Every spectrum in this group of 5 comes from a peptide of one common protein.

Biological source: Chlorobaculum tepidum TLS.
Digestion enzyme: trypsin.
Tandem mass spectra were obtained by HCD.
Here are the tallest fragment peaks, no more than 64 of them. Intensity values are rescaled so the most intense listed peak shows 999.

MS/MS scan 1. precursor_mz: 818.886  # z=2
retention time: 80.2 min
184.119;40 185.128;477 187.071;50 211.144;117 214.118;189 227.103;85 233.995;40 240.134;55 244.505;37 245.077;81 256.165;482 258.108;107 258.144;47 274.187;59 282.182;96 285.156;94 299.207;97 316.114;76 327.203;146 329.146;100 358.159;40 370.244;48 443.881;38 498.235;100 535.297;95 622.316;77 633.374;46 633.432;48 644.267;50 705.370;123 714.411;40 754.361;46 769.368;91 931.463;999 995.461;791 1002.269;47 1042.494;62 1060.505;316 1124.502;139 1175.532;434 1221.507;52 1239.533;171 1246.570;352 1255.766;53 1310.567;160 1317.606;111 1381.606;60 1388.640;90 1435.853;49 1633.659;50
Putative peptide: LAAAADEPESM(ox)NFVR (confidence 99%)
Ion assignments:
185.128  b2
214.118  int. AAA
256.165  b3
258.108  int. AAD
274.187  y2
285.156  int. AAAA
299.207  a4
316.114  int. ADE
327.203  b4
329.146  int. AAAD
498.235  y8++
535.297  y4
705.370  y6-CH4SO
769.368  y6
931.463  y8-CH4SO
995.461  y8
1060.505  y9-CH4SO
1124.502  y9
1175.532  y10-CH4SO
1239.533  y10
1246.570  y11-CH4SO
1310.567  y11
1317.606  y12-CH4SO
1381.606  y12
1388.640  y13-CH4SO

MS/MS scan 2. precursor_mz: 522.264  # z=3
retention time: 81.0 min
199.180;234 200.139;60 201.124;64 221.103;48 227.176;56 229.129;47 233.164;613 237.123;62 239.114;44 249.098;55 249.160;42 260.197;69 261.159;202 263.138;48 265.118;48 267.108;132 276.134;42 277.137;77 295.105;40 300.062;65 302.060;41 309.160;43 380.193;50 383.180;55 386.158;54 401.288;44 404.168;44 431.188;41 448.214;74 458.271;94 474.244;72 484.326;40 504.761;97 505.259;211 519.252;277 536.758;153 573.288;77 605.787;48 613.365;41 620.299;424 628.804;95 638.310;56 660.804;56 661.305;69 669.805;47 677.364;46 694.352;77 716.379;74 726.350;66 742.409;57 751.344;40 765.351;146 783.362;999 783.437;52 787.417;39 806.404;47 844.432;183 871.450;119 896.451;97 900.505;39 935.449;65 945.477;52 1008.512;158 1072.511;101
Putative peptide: LIEHHEEEM(ox)LLR (confidence 99%)
Ion assignments:
199.180  a2
227.176  b2
380.193  b6++
401.288  y3
484.326  y4-CH4SO
504.761  y8-CH4SO++
536.758  y8++
613.365  y5-CH4SO
660.804  y10-H2O++
661.305  y10-H2O++ iso1
669.805  y10++
677.364  y5
694.352  y11-CH4SO++
726.350  y11++
742.409  y6-CH4SO
806.404  y6
871.450  y7-CH4SO
935.449  y7
1008.512  y8-CH4SO
1072.511  y8

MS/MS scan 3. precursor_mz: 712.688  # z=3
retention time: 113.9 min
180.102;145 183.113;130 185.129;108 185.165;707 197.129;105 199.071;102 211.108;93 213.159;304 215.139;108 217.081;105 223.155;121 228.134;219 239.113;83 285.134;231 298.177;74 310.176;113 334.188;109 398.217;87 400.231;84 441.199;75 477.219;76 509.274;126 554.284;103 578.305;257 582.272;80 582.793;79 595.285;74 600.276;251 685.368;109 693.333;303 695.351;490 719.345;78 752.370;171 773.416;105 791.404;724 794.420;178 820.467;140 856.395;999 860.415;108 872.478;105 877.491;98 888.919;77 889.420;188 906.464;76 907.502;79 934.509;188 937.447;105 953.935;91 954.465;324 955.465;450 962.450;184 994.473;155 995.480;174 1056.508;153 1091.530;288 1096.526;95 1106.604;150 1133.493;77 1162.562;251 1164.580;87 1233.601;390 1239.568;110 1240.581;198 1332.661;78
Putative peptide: LVFGTDGNVAAHYPVEQYR (confidence 99%)
Ion assignments:
185.165  a2
213.159  b2
582.793  b12-H2O++
595.285  y4
752.370  y13++
791.404  y6
860.415  y15++
888.919  y16++
937.447  y7-NH3
953.935  y17-NH3++
954.465  y7
962.450  y17++
1091.530  y8
1162.562  y9
1164.580  b12-H2O
1233.601  y10
1332.661  y11
Further peaks fit a co-eluting peptide: IGVVHGSGIGGM(ox)TVYDQQFR, 3+, precursor 713.02. Ions: y4 578.305, y5 693.333, b9 820.467, y6 856.395, b10 877.491, b11 934.509, y7 955.465, y8 1056.508

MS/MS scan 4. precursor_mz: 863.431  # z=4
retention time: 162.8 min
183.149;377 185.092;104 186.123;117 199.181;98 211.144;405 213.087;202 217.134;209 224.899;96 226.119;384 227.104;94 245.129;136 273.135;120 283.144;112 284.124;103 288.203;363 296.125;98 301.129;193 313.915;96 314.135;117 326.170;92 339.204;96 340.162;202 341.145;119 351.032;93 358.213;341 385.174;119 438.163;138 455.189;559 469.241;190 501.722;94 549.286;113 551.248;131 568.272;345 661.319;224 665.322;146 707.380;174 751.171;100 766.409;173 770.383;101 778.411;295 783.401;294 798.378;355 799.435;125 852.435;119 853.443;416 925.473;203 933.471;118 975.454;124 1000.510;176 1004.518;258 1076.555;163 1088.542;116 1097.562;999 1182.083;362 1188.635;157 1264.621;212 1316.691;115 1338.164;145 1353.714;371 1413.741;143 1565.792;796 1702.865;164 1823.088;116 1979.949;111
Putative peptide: LPQNDPIFYPDTALYHPDAGKPFSTTFELR (confidence 99%)
Ion assignments:
183.149  a2
185.092  int. DP-CO
186.123  int. GK
211.144  b2
213.087  int. DP
217.134  int. PF-CO
226.119  int. PQ
245.129  int. PF
273.135  int. YH-CO
284.124  int. PDA
288.203  y2
296.125  int. PDT-H2O
301.129  int. YH
314.135  int. PDT
326.170  int. DPI
339.204  b3
340.162  int. PQN
341.145  int. PDAG
358.213  int. PIF
385.174  int. PDTA
455.189  int. PQND
469.241  int. PDAGK
549.286  y9++
551.248  b5-NH3
568.272  b5
661.319  int. PDTALY
665.322  b6
766.409  y6
778.411  b7
783.401  y14++
853.443  y7
925.473  b8
933.471  y16++
1000.510  y8
1088.542  b9
1097.562  y9
1182.083  y21++
1353.714  y12
1565.792  y14
1702.865  y15
Further peaks fit a co-eluting peptide: LSLPQAIASGLNQTWK, 2+, precursor 863.98. Ions: y9 1004.518, y11 1188.635, y12 1316.691, y13 1413.741

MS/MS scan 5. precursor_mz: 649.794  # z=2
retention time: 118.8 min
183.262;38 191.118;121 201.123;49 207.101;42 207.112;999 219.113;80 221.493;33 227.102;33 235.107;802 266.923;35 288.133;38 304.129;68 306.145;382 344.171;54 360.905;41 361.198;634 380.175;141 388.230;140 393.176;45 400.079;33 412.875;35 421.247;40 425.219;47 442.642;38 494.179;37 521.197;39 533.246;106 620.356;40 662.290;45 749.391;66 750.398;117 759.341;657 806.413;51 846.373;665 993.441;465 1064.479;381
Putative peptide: SFAFSPEGDWR (confidence 99%)
Ion assignments:
191.118  int. FA-CO
207.112  a2
219.113  int. FA
227.102  int. PE
235.107  b2
288.133  b3-H2O
306.145  b3
344.171  y2-NH3
361.198  y2
380.175  y6++
533.246  y4
662.290  y5
759.341  y6
846.373  y7
993.441  y8
1064.479  y9

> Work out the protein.
magnesium chelatase (bchH-1, Q8KB39).

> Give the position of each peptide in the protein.
LPQNDPIFYPDTALYHPDAGKPFSTTFELR (195-224), LVFGTDGNVAAHYPVEQYR (475-493), LIEHHEEEMLLR (759-770), LAAAADEPESMNFVR (1002-1016), SFAFSPEGDWR (1073-1083).

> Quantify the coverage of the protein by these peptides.
The protein has 1278 residues and they cover 87 of them (7%).